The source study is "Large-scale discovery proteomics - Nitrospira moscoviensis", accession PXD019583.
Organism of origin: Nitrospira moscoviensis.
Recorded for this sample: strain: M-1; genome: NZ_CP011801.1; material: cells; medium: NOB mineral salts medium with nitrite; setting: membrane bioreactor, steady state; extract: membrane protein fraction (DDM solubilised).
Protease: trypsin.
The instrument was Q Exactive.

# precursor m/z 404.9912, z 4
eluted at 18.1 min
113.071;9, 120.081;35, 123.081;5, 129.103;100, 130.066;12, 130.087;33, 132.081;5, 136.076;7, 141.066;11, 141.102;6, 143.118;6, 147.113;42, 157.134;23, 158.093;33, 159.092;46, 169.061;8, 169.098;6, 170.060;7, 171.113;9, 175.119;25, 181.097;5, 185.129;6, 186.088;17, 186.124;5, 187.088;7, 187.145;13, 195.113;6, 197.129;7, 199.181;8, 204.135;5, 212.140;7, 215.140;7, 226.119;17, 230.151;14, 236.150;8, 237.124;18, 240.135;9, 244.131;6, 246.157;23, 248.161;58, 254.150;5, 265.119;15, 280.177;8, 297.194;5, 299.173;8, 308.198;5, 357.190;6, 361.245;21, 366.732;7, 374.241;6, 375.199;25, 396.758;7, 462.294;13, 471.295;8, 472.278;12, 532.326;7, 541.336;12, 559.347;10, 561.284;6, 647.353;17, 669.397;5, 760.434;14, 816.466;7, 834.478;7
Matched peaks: 120.081: immonium F, 129.103: y1-H2O, 130.087: y1-NH3, 147.113: y1, 158.093: a2, 169.061: b2-NH3, 186.088: b2, 226.119: internal GAP, 230.151: y2-H2O, 248.161: y2, 280.177: y5^2, 299.173: b3, 361.245: y3, 462.294: y4, 541.336: y5-H2O, 559.347: y5, 669.397: y7-H2O, 816.466: y8-H2O, 834.478: y8
Peptide matches:
1. NAILDKKFGAPTITK, 99%
PTMs: none
Formula: C74H125N19O21
Calculated monoisotopic mass: 1615.9297 Da
Matched intensity: 49%
Bond coverage: 8 of 14
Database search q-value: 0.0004
Protein: Chaperonin GroEL (groEL, A0A0K2G9S5)
Protein's organism: Nitrospira moscoviensis
Precursor neutral mass: 1615.936 Da